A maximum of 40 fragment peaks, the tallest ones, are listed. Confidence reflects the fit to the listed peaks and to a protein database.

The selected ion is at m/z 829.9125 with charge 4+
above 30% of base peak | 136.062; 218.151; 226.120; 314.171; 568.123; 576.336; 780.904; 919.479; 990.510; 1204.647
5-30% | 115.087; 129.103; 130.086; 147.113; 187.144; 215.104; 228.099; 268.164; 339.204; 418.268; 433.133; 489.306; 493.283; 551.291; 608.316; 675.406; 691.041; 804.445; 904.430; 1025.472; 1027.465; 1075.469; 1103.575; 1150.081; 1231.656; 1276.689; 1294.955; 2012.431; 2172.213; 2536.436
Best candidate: H[Carbamidomethyl]LSNVSSTGSIDM[Oxidation]VDSPQLATLADEVSASLAK - 25% or [Carbamidomethyl]-HLSNVSSTGSIDM[Oxidation]VDSPQLATLADEVSASLAK - 5%
Too few site-determining ions to place the modification firmly.
Observed mass: 3315.621 Da
Peak identities for the leading candidate:
y1-H2O+: 129.103
y1-NH3+: 130.086
y1+: 147.113
int. VD: 215.104
y2+: 218.151
int. PQ: 226.120
int. PQL: 339.204
y4+: 418.268
y5+: 489.306
y6+: 576.336
b5+: 608.316
y7+: 675.406
y8+: 804.445
y9+: 919.479
y10+: 990.510
b10+: 1027.465
y11+: 1103.575
y12+: 1204.647

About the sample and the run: This sample is of Homo sapiens origin. Recorded for this sample: material: recombinant tau 0N4R protein; genotype: wild type tau; treatment: PKA then GSK-3beta phosphorylation. The proteins had been digested by trypsin. The instrument in this experiment was Q Exactive.